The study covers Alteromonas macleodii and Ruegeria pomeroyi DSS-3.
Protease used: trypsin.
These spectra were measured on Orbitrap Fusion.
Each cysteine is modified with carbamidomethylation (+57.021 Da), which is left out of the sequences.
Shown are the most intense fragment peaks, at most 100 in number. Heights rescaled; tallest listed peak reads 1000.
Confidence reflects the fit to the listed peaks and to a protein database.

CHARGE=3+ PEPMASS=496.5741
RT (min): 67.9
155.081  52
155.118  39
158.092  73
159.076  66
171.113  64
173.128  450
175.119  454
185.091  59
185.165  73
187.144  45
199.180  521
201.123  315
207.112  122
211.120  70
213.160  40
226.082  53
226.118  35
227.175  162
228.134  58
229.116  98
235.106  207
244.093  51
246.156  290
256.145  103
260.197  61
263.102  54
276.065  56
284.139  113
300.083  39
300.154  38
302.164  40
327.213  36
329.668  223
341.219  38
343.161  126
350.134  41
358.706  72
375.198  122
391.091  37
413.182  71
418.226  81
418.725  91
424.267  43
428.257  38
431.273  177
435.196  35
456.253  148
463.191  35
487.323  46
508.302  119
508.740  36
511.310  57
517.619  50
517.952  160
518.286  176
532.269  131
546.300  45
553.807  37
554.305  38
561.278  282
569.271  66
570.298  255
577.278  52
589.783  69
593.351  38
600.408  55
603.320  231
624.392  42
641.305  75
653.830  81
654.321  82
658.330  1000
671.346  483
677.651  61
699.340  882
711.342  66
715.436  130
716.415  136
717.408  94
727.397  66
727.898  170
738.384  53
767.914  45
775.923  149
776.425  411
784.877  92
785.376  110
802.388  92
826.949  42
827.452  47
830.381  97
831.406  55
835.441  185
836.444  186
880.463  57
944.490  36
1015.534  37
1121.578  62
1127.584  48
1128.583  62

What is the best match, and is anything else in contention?
ARVENEMPWEAR (near certain)

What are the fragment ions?
175.12: y1; 246.16: y2; 375.20: y3; 561.28: y4; 658.33: y5; 329.67: y5++; 327.21: b3; 456.25: b4; 570.30: b5; 699.34: b6; 830.38: b7; 158.09: y1-NH3; 641.31: y5-NH3; 211.12: b2-NH3; 671.35: a6; 802.39: a7; 343.16: internal VEN; 413.18: internal PWE
Likely interfering peptide: LIVTPGIRPAGADLGDQKR [z=4] - 227.18: b2; 431.27: y3; 546.30: y4; 603.32: y5; 1127.58: y11